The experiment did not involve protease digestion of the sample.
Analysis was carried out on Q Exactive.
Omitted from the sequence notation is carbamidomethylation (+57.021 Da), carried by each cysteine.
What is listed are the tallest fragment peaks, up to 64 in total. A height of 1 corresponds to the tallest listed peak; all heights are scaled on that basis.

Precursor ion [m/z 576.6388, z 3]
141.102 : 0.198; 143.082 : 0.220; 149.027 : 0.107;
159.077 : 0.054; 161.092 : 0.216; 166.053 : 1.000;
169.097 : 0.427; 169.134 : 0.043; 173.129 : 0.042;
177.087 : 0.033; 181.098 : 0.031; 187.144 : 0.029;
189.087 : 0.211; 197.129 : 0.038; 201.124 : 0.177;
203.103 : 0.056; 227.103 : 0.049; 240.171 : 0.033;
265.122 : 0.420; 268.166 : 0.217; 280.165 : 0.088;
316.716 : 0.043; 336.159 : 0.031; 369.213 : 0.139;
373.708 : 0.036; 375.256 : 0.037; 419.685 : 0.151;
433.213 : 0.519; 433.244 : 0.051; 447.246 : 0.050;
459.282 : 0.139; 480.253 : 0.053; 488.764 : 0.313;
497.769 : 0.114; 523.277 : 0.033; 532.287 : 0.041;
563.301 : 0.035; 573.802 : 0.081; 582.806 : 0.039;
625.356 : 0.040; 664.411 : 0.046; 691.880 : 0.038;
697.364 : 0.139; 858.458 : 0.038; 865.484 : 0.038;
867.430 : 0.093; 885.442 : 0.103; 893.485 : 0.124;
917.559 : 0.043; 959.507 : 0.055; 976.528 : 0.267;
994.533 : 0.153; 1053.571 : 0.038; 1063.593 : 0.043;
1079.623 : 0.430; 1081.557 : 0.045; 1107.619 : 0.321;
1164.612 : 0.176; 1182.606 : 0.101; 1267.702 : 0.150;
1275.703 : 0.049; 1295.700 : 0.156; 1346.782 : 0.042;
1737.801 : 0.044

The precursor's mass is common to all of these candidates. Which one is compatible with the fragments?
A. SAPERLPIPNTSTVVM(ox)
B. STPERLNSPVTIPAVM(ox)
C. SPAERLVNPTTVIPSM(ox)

The answer is B, STPERLNSPVTIPAVM(ox).

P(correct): 0.99
Marked peaks:
166.053	y1
265.122	y2
336.159	y3
433.213	y4
189.087	b2
885.442	b8
1081.557	b10
1182.606	b11
1295.700	b12
201.124	y2-CH4SO
369.213	y4-CH4SO
867.430	b8-H2O
1164.612	b11-H2O
582.806	b11-H2O^2
161.092	a2
1053.571	a10
1267.702	a12
268.166	PAV internal
697.364	PERLNS internal